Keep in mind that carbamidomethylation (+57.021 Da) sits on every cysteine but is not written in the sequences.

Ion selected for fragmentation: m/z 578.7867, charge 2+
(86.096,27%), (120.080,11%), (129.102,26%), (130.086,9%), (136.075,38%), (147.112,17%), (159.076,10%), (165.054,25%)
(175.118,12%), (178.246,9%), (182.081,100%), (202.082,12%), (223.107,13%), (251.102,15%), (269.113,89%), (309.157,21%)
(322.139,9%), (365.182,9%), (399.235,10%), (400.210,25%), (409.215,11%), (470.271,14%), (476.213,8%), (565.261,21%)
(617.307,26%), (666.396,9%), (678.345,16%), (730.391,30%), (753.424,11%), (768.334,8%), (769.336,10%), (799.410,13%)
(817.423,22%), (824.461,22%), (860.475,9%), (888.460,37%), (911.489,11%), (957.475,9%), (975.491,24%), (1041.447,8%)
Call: KGNVAM[Oxidation]LSASY (prob. 99%)
Chemical formula: C49H81N13O17S; Calculated mass: 1155.5594 Da; Explained intensity: 72%; Peptide ends: one end was not made by the enzyme
Assignments:
182.081  y1
269.113  y2
399.235  b4
470.271  b5
617.307  b6
309.157  b6^2
730.391  b7
817.423  b8
409.215  b8^2
888.460  b9
975.491  b10
251.102  y2-18
322.139  y3-18
666.396  b7-64
753.424  b8-64
799.410  b8-18
400.210  b8-18^2
824.461  b9-64
911.489  b10-64
957.475  b10-18
159.076  SA internal
86.096  L/I immonium
136.075  Y immonium

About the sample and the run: The sample material stems from Prevotella intermedia ATCC 25611 = DSM 20706. Protease for the digest: trypsin. Instrument for these spectra: Orbitrap Fusion Lumos.